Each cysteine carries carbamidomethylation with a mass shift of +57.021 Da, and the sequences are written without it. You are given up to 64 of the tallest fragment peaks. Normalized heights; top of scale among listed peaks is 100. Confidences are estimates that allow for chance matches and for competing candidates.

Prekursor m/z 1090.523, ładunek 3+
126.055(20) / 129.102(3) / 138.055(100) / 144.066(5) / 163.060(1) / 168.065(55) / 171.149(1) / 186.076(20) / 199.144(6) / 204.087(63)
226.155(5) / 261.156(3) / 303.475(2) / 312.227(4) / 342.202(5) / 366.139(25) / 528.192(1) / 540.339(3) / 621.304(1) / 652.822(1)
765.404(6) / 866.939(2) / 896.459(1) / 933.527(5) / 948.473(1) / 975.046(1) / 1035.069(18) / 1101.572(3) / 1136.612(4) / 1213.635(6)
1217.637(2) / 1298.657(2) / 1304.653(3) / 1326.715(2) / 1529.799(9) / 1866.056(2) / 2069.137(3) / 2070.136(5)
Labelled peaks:
y(2)+	261.156
y(5)+	621.304
y(10)+	1101.572
y(12)+	1326.715
b(2)+	199.144
b(3)+	312.227
b(5)+	540.339
y(1)-H2O+	129.102
a(2)+	171.149
oxonium HexNAc fragment	138.055
oxonium HexNAc fragment	144.066
oxonium HexNAc-2H2O	168.065
oxonium HexNAc-H2O	186.076
oxonium HexNAc	204.087
oxonium HexHexNAc	366.139
oxonium Hex2HexNAc	528.192
Y0++	933.527
Y1++	1035.069
Y2++	1136.612
Y3++	1217.637
Y4++	1298.657
Y0+	1866.056
Y1+	2069.137
int. PK	226.155
int. LLD	342.202
Y1+ M+1	2070.136
Assignment: VVLLDPKPVANVTCVNK, glycosylated (about 1404 Da of glycan, composition uncertain) - fairly high, 90%

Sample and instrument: This sample is of Homo sapiens origin. The sample: material: sputum. The proteins underwent trypsin digestion. Instrument | Q Exactive HF.